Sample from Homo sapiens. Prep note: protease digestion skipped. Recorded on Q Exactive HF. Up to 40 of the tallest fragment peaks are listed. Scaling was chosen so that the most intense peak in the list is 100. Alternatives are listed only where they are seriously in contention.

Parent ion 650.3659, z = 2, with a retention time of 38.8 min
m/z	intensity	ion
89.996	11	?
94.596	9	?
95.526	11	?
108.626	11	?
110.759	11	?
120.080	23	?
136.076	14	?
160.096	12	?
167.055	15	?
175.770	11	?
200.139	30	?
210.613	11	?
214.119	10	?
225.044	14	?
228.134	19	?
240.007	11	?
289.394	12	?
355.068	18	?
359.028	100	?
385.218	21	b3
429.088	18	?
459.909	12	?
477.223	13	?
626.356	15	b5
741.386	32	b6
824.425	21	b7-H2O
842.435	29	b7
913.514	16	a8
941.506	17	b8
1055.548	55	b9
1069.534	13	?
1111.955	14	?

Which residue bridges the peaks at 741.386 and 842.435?
They sit 101.049 apart, and that matches threonine (T) (residue mass 101.048).

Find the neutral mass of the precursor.
Applying (m/z − 1.00728) × 2 yields 1298.717 Da.

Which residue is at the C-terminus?
Leucine or isoleucine (L/I)

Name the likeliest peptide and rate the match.
REVLQDTVNLL
How sure: 99%

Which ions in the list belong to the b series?
b3, b5, b6, b7, b8 and b9.

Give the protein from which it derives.
Protocadherin-12 (PCDH12, Q9NPG4), residues 839 to 849.

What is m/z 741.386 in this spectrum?
Ion: b6. m/z: 741.386. Corresponds to the first 6 residues (REVLQD), charge 1+.

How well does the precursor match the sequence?
The calculated m/z comes out at 650.3670, for an error of -1.7 ppm.